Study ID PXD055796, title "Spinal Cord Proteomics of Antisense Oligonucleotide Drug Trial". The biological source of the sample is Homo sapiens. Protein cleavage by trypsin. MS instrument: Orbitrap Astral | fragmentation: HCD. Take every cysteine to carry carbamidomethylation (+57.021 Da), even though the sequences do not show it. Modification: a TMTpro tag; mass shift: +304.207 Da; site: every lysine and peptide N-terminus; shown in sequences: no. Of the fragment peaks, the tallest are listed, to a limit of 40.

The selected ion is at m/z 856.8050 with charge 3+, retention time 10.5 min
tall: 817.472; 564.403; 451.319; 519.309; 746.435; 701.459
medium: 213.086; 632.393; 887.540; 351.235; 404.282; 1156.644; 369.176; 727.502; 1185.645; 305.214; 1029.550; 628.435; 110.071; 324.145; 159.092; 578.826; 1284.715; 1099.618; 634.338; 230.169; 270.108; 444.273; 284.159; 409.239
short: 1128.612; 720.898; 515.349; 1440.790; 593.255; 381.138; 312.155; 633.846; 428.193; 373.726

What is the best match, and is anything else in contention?
VDINAPDVGVQGPDWHLK
Reliability: 0.99

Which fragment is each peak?
110.071 (imm(H)); 159.092 (imm(W)); 213.086 (int(PD)); 270.108 (int(GPD)); 305.214 (tag ion); 312.155 (int(PDV)); 324.145 (int(WH)); 351.235 (y3++); 369.176 (int(PDVG)); 404.282 (b1); 444.273 (y4++); 451.319 (y1); 519.309 (b2); 564.403 (y2); 578.826 (y7++); 632.393 (b3); 633.846 (y8-H2O++); 634.338 (y8-NH3++); 701.459 (y3); 720.898 (y10++); 746.435 (b4); 817.472 (b5); 887.540 (y4); 1029.550 (b7); 1099.618 (y6); 1128.612 (b8); 1156.644 (y7); 1185.645 (b9); 1284.715 (b10); 1440.790 (y10)